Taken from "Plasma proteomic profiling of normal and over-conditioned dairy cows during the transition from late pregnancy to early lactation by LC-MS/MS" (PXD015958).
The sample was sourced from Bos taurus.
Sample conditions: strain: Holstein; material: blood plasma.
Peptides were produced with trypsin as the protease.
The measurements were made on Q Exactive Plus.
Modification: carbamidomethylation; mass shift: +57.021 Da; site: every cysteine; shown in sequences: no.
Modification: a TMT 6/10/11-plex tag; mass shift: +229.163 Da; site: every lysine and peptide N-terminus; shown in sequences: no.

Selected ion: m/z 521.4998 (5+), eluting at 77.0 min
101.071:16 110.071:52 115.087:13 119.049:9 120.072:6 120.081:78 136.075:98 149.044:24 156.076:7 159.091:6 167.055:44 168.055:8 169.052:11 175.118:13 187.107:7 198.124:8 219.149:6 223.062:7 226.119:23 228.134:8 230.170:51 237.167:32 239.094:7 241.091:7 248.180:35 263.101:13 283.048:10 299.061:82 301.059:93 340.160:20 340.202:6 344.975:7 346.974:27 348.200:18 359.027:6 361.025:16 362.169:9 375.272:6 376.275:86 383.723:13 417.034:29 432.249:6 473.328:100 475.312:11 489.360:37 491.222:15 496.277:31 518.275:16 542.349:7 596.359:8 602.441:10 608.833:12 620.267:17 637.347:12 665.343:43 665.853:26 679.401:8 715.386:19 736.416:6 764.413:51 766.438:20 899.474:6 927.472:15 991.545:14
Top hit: VVNHSPQPQNVVFDVQIPK
Estimated probability: 99%
Monoisotopic mass: 2602.4637 Da; Explained intensity: 40%; Protein: Inter-alpha-trypsin inhibitor heavy chain 2 (ITIH2, A0AAA9RW75); Residues: 167-185; Protein's organism: Bos taurus; Measured neutral mass: 2602.463 Da; Order not fixed by the main ion series: V1-N3, P8-Q9, V12-I17
Explained peaks: 376.275: y1; 473.328: y2; 237.167: y2^2+; 542.349: b3; 679.401: b4; 340.202: b4^2+; 766.438: b5; 383.723: b5^2+; 432.249: b6^2+; 991.545: b7; 496.277: b7^2+; 608.833: b9^2+; 665.853: b10^2+; 715.386: b11^2+; 340.160: internal PQN; 362.169: internal VFD; 101.071: imm Q; 110.071: imm H; 120.081: imm F; 230.170: intact tag